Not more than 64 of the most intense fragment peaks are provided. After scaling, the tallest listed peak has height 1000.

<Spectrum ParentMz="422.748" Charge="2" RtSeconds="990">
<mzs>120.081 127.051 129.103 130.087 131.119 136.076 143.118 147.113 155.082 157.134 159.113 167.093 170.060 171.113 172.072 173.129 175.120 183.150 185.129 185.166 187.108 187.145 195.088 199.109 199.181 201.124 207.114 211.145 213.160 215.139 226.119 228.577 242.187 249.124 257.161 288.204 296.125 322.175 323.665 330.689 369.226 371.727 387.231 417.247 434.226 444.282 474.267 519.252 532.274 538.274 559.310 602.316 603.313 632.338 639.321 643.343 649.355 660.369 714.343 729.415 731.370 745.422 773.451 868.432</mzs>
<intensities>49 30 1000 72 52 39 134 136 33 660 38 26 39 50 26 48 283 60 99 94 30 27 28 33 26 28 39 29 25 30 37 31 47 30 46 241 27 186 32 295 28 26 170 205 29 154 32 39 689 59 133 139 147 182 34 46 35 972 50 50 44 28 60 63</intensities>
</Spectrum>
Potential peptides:
* ALKDELR 99%
Calculated monoisotopic mass: 843.4814 Da
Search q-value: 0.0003
Protein match: Centrosome-associated protein 350 (CEP350, Q5VT06)
Measured neutral mass: 843.481 Da
Assignments:
660.369 y5
532.274 y4
157.134 a2
330.689 y5^2+
175.120 y1
288.204 y2
417.247 y3
322.175 y5-NH3^2+
387.231 y6^2+
185.129 b2
773.451 y6
242.187 LK internal
643.343 y5-NH3

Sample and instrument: Derived from Homo sapiens. Arsenite-induced stress granules enriched by mild lysis and differential centrifugation, immunoprecipitated via GFP-G3BP1 on magnetic beads; on-bead reduction, alkylation, digestion, desalting; LC-MS/MS on Orbitrap Exploris 480, positive ESI. The sample: material: stress granule immunoprecipitate; genotype: FUS wild type; treatment: anti-GFP pull-down (GFP-G3BP1); stress: sodium arsenite 0.5 mM. Protease: trypsin. Instrument and fragmentation method: Orbitrap Exploris 480, HCD.